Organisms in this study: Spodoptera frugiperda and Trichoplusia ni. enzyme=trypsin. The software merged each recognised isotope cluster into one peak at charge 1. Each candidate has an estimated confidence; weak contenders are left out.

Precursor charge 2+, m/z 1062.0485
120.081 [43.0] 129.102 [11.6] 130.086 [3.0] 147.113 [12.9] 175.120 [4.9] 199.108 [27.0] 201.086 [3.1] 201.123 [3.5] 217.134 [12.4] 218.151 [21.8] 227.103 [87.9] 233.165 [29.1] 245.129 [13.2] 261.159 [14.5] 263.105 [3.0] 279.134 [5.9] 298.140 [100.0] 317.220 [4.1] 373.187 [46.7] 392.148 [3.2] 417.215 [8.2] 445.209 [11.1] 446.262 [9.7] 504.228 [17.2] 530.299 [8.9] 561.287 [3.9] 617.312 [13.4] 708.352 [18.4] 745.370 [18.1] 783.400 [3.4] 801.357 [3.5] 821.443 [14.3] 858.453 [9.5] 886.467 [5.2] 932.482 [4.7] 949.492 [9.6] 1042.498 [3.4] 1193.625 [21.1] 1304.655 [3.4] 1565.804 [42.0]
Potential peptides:
#1 FLPEAPFQMLQIFDEVAK (99%)
Modifications: none; Calculated mass: 2122.0809 Da; Explained intensity: 71%; Specificity: one end was not made by the enzyme; Order not shown by the fragments: F1-L2, P3-A5, P6-Q8, M9-L10
Explained peaks: y1 (147.113), y2 (218.151), y3 (317.220), y4 (446.262), y5 (561.287), y6 (708.352), y7 (821.443), y8 (949.492), y10 (1193.625), y13 (1565.804), y13++ (783.400), b2 (261.159), y1-H2O (129.102), y1-NH3 (130.086), y2-NH3 (201.123), y8-NH3 (932.482), y11-NH3 (1304.655), a2 (233.165), int. PEA (298.140), int. PFQ (373.187), int. FDE (392.148), int. EAPF (445.209), int. PFQM (504.228), int. PFQML (617.312), int. PFQMLQ (745.370), immonium F (120.081)